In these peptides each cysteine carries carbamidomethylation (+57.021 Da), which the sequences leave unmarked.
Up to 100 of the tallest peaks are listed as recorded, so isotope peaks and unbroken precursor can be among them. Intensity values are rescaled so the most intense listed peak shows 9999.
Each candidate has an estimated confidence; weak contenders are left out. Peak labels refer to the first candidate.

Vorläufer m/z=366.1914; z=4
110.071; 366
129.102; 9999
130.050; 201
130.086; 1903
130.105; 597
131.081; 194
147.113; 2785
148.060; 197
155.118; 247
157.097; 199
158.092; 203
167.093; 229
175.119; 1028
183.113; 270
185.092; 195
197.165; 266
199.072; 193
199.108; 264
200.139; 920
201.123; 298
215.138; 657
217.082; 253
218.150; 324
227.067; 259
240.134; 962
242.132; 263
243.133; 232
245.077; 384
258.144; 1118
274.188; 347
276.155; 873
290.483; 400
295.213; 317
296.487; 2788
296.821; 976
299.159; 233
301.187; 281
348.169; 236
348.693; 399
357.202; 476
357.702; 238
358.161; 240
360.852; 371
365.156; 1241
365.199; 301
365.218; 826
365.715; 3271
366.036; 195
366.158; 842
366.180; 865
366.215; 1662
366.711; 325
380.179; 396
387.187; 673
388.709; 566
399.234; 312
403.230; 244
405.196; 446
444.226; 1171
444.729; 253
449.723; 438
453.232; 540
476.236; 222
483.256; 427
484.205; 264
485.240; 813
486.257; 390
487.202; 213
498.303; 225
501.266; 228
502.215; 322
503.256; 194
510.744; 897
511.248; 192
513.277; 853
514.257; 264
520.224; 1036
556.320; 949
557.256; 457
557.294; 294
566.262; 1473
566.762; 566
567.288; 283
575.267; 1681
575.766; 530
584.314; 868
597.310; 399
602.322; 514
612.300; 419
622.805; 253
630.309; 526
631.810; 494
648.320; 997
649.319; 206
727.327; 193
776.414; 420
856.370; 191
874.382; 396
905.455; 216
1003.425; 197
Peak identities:
147.113: y1
276.155: y2
405.196: y3
520.224: y4
648.320: y5
776.414: y6
388.709: y6 2+
905.455: y7
453.232: y7 2+
510.744: y8 2+
575.267: y9 2+
631.810: y10 2+
200.139: b2
557.294: b5
129.102: y1-H2O
130.086: y1-NH3
258.144: y2-H2O
387.187: y3-H2O
502.215: y4-H2O
630.309: y5-H2O
444.226: y7-H2O 2+
566.262: y9-H2O 2+
622.805: y10-H2O 2+
183.113: b2-NH3
295.213: b3-H2O
358.161: internal IED
486.257: internal KIED
487.202: internal IEDE
501.266: internal DEKK
130.105: y1-H2O M+1
444.729: y7-H2O 2+ M+1
511.248: y8 2+ M+1
566.762: y9-H2O 2+ M+1
575.766: y9 2+ M+1
649.319: y5 M+1
Match: AKIEDEKKDEEK [99%]
Modified residues: none; Formula: C61H104N16O25; Precursor mass error: +0.4 ppm; Matched intensity: 50%; Bond coverage: 10 of 11; Protein: Nucleosome assembly protein 1-like 1 (NAP1L1, P55209); Protein positions: 150-161; Observed mass: 1460.736 Da

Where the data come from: Derived from Homo sapiens. enzyme=trypsin. Fragmentation = HCD.